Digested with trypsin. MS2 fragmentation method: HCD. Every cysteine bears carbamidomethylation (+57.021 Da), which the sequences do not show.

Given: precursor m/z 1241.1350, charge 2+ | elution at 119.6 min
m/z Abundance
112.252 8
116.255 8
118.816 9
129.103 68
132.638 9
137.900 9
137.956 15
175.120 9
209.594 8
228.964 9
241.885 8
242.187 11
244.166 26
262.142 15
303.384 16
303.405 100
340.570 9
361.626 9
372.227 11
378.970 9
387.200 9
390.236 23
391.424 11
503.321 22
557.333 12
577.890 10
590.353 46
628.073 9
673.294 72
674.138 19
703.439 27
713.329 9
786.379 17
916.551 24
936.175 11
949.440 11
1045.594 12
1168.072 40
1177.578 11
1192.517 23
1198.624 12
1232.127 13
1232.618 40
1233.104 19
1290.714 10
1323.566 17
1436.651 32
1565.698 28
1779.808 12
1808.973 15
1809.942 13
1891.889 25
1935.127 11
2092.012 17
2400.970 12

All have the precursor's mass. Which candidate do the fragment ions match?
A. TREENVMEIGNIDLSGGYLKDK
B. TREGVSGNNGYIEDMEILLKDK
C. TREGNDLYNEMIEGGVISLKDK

C, namely TREGNDLYNEMIEGGVISLKDK. The b and y ions that match come to 6 for A, 6 for B and 19 for C.

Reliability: probable, 90%
Fragment assignments:
129.103,y1-H2O+
242.187,internal-LK
262.142,y2+
372.227,y3-H2O+
387.200,b3+
390.236,y3+
503.321,y4+
590.353,y5+
673.294,b6+
703.439,y6+
786.379,b7+
916.551,y9+
949.440,b8+
1045.594,y10+
1168.072,b21++
1192.517,b10+
1232.127,precursor-H2O++
1232.618,precursor-NH3++
1323.566,b11+
1436.651,b12+
1565.698,b13+
1808.973,y16+
1891.889,b17+
2092.012,b19+